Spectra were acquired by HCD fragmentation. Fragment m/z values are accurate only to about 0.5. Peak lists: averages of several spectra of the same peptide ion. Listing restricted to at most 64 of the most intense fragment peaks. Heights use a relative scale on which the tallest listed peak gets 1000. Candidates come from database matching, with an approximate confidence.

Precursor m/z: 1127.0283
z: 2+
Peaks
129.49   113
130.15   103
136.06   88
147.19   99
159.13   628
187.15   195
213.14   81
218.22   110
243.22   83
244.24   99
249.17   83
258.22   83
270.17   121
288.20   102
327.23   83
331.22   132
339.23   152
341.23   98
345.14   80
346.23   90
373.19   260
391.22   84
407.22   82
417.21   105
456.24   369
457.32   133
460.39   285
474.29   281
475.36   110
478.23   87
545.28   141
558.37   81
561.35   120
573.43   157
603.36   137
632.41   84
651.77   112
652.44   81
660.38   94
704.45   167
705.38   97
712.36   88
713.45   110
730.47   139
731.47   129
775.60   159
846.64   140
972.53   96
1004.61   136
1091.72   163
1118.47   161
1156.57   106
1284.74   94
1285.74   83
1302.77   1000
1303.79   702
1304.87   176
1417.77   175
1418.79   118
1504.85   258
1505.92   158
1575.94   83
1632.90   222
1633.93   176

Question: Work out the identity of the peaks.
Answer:
| m/z | ion |
|---|---|
| 147.19 | y1 |
| 218.22 | y2 |
| 331.22 | y3 |
| 460.39 | y4 |
| 573.43 | y5 |
| 704.45 | y6 |
| 775.60 | y7 |
| 846.64 | y8 |
| 1004.61 | y10 |
| 1091.72 | y11 |
| 1302.77 | y13 |
| 1417.77 | y14 |
| 1504.85 | y15 |
| 1575.94 | y16 |
| 1632.90 | y17 |
| 187.15 | b2 |
| 373.19 | b3 |
| 474.29 | b4 |
| 130.15 | y1-NH3 |
| 1284.74 | y13-H2O |
| 456.24 | b4-H2O |
| 603.36 | b5-H2O |
| 660.38 | b6-H2O |
| 457.32 | b4-H2O iso1 |
| 475.36 | b4 iso1 |
| 705.38 | y6 iso1 |
| 1303.79 | y13 iso1 |
| 1418.79 | y14 iso1 |
| 1505.92 | y15 iso1 |
| 1633.93 | y17 iso1 |

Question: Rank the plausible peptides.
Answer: DAWTFGASDPNSGTAAMIELAK (confidence 0.99)

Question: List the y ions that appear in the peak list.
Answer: y1, y2, y3, y4, y5, y6, y7, y8, y10, y11, y13, y14, y15, y16 and y17.

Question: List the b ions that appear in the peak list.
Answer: b2, b3 and b4.